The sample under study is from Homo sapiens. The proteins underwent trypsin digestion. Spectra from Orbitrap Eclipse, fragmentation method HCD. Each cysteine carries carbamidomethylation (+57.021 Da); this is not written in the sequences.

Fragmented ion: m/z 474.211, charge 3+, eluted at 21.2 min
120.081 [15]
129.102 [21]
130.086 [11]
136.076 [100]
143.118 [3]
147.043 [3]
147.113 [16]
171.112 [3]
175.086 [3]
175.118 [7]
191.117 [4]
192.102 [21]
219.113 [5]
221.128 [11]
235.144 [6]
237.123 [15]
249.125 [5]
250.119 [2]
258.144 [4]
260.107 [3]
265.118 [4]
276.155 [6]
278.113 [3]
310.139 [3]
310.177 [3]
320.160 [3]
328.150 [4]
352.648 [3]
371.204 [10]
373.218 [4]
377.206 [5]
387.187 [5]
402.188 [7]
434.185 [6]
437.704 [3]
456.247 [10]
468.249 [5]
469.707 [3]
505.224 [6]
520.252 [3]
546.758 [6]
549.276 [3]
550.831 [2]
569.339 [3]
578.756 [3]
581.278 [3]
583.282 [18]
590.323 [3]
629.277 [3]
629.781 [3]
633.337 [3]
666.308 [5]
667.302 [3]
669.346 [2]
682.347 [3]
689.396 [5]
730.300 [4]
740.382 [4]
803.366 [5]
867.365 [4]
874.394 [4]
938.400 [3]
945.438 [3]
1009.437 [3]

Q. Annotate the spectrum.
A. 120.08 (imm. F), 129.10 (y1-H2O), 130.09 (y1-NH3), 136.08 (imm. Y), 147.11 (y1), 191.12 (int(FA-CO)), 219.11 (int(FA)), 221.13 (int(TF-CO)), 237.12 (a2), 249.13 (int(TF)), 265.12 (b2), 310.18 (y2), 320.16 (int(TFA)), 402.19 (y7-CH4SO 2+), 434.19 (y7 2+), 437.70 (y8-CH4SO 2+), 468.25 (y4), 469.71 (y8 2+), 505.22 (y9 2+), 546.76 (y10-CH4SO 2+), 578.76 (y10 2+), 583.28 (y5), 629.28 (y11 2+), 629.78 (y11 2+ isotope), 666.31 (y6-CH4SO), 730.30 (y6), 803.37 (y7-CH4SO), 867.37 (y7), 938.40 (y8), 945.44 (y9-CH4SO), 1009.44 (y9)

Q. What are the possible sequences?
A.
1) YTFAAHM(ox)DGTYK	99%

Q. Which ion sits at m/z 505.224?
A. Assignment for m/z 505.224: y9 2+, i.e. the last 9 residues (AAHMDGTYK), charge 2+.

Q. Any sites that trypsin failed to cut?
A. No missed cleavages.

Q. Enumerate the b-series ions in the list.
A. b2.